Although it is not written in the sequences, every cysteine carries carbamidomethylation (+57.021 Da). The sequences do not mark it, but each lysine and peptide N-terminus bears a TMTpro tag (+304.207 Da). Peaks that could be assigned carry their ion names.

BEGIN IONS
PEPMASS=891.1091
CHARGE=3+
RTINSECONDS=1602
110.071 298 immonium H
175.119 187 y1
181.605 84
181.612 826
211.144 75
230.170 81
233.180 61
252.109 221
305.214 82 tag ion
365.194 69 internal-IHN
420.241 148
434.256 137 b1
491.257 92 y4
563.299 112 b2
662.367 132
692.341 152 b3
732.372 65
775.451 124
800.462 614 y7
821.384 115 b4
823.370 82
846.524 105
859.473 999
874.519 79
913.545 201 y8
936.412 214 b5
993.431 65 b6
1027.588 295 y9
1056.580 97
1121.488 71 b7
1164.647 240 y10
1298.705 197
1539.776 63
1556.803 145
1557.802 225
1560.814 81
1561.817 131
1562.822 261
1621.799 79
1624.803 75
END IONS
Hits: {"EEEEDGQEGSIHNLPLVTSQR": 0.99}
Mods: only the fixed ones; Calculated monoisotopic mass: 2670.3058 Da; Precursor mass error: -0.1 ppm; Cleavages seen: 13 of 20; Source protein: WD repeat and HMG-box DNA-binding protein 1 (WDHD1, O75717); Location: 398-418; Measured neutral mass: 2670.305 Da

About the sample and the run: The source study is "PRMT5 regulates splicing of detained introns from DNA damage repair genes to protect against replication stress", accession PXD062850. Sample: Homo sapiens. Recorded for this sample: material: Merkel cell carcinoma cells. Proteins were proteolysed with trypsin. Spectra were recorded on Orbitrap Eclipse using HCD fragmentation.